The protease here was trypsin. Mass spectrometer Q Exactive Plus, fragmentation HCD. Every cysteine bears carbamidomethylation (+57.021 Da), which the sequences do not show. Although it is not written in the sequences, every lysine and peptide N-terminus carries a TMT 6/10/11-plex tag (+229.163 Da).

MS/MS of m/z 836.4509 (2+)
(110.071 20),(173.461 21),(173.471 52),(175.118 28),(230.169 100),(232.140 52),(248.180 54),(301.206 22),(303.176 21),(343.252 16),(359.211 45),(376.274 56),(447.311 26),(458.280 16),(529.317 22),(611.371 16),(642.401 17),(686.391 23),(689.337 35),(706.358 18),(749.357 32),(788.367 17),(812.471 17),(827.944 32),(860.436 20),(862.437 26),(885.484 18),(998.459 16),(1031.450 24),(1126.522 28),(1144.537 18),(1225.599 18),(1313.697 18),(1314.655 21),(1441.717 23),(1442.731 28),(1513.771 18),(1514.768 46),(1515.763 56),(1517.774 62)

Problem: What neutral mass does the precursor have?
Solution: The m/z less the proton mass (1.00728), all multiplied by 2, is 1670.887 Da.

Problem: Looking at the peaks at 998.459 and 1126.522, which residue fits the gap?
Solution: A difference of 128.063 is observed; it matches glutamine (Q), residue mass 128.059.

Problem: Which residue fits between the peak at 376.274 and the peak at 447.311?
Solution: The interval measures 71.037 and matches alanine (A), residue mass 71.037.

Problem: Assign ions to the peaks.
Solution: 376.274 y1 +K | 447.311 y2 +A | 301.206 b1 +A | 706.358 b4 +FEE | 998.459 b6 +YE | 1126.522 b7 +Q | 1225.599 b8 +V | 827.944 p-NH3++ | 230.169 whole tag

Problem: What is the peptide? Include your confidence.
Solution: AFEEYEQVAK, 99%

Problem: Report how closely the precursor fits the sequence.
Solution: Calculation gives m/z 836.4533, hence an error of -2.9 ppm.

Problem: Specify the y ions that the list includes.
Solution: y1 and y2.

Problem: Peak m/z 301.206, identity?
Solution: The peak at m/z 301.206 belongs to b1, i.e. the first residue (A), charge 1+.